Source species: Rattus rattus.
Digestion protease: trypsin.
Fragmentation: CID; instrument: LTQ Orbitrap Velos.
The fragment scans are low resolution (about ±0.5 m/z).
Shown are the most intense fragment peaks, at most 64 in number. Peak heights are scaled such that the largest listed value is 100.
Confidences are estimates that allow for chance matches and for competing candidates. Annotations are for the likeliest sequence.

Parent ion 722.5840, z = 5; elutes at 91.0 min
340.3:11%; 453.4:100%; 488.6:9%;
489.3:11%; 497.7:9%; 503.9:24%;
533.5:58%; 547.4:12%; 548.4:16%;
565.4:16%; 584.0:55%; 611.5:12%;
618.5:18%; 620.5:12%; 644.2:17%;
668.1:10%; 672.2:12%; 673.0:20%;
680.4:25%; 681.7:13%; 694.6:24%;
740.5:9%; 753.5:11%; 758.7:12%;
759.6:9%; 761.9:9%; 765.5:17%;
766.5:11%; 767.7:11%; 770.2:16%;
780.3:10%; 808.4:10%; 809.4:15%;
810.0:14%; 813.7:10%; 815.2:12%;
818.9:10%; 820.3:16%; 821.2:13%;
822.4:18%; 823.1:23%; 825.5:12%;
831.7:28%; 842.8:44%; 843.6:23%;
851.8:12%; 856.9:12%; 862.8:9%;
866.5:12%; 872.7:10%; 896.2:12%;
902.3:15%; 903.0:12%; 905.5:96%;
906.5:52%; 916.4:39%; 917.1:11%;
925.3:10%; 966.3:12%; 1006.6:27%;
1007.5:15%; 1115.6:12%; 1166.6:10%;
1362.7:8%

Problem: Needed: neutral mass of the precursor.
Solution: With 1.00728 as the proton mass, (m/z − 1.00728) × 5 = 3607.884 Da.

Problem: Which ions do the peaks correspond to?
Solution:
453.4: y7++
503.9: y8++
533.5: b7++
547.4: b2
548.4: y4-NH3
565.4: y4
584.0: b8++
618.5: b3
668.1: y11++
680.4: y5
765.5: b4
808.4: y6
831.7: y14++
866.5: b5
905.5: y7
906.5: y7 isotope
916.4: b14-H2O++
925.3: b14++
1006.6: y8
1007.5: y8 isotope
1166.6: b8

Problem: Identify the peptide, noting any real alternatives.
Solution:
1) [iTRAQ8plex]-LEAFTQATPVPLEFVQQAQSLTPQDYNLR, very strong, 99%

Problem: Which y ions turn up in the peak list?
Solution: y4, y5, y6, y7, y8, y11 and y14.

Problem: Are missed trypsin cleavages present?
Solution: No missed cleavages.

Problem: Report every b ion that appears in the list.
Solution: b2, b3, b4, b5, b7, b8 and b14.

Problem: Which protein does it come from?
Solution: Protein PRRC1 (Prrc1, Q3T1I4, Rattus norvegicus), residues 358 to 386.